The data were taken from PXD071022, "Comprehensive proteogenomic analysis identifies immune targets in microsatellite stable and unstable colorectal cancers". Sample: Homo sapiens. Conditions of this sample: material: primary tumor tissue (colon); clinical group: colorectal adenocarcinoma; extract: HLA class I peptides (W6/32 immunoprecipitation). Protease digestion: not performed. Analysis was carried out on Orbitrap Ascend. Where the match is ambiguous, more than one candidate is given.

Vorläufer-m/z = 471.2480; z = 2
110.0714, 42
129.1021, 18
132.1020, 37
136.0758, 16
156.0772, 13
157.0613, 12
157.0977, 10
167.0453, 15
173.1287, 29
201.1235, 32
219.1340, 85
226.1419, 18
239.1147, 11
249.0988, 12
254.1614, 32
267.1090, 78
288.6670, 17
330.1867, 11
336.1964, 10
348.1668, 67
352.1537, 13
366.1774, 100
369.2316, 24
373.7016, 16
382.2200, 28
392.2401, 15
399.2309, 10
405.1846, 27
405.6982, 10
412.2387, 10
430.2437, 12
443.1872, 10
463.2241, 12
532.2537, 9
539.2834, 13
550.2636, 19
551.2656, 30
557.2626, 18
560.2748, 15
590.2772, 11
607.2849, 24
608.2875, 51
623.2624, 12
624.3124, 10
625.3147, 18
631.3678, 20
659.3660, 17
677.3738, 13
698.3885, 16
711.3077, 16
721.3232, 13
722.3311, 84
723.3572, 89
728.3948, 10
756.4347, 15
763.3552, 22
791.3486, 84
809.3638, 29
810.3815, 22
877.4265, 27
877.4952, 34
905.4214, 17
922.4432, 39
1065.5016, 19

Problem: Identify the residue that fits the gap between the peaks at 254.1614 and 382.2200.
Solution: The gap is 128.0586, which matches glutamine (Q), residue mass 128.0586.

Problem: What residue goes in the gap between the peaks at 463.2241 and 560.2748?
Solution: The gap amounts to 97.0507; the matching residue is proline (P) at residue mass 97.0528.

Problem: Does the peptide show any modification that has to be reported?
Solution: Yes, namely oxidation on M6.

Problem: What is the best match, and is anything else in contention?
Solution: PRQPPM(+15.99)SL, probability 99%

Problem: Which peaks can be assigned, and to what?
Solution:
  132.1020 y1
  201.1235 y2-H2O
  219.1340 y2
  254.1614 b2
  288.6670 b5++
  382.2200 b3
  405.6982 b7++
  463.2241 y4
  560.2748 y5
  659.3660 b6-CH4SO
  723.3572 b6
Likely interfering peptide: HEVPSGNSL/2 at m/z 470.23, with b2 267.1090, b3 366.1774, b5 550.2636, b6 607.2849, b7 721.3232